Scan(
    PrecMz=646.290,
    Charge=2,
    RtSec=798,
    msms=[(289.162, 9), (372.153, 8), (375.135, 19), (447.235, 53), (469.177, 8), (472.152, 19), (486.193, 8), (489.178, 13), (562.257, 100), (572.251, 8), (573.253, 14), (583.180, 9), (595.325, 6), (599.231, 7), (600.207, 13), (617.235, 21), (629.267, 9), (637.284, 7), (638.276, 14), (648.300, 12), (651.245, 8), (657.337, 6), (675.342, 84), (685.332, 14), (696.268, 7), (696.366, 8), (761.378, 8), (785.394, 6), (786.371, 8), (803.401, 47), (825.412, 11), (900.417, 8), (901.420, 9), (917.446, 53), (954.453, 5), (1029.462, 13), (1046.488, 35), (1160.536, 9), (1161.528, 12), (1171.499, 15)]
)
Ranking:
#1 MNENQIDGTNR [almost certain]
Modifications: none | Formula: C49H82N18O21S | Calculated monoisotopic mass: 1290.5623 Da | Precursor neutral mass: 1290.565 Da | Residues the ladder does not order: G8-T9, N10-R11
What each peak is: 289.162 -> y2, 372.153 -> internal-ENQ, 375.135 -> b3, 447.235 -> y4, 472.152 -> b4-17, 486.193 -> internal-NENQ, 489.178 -> b4, 562.257 -> y5, 572.251 -> y10-17(2+), 599.231 -> b5-18, 600.207 -> b5-17, 617.235 -> b5, 637.284 -> parent-18(2+), 657.337 -> y6-18, 675.342 -> y6, 785.394 -> y7-18, 786.371 -> y7-17, 803.401 -> y7, 900.417 -> y8-17, 917.446 -> y8, 1029.462 -> y9-17, 1046.488 -> y9, 1160.536 -> y10

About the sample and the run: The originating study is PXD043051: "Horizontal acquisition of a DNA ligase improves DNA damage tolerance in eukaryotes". The origin of the sample is Adineta vaga. Recorded for this sample: material: whole animal soluble protein extract. Enzyme used for proteolysis: trypsin. The experiment used timsTOF Pro as its mass spectrometer.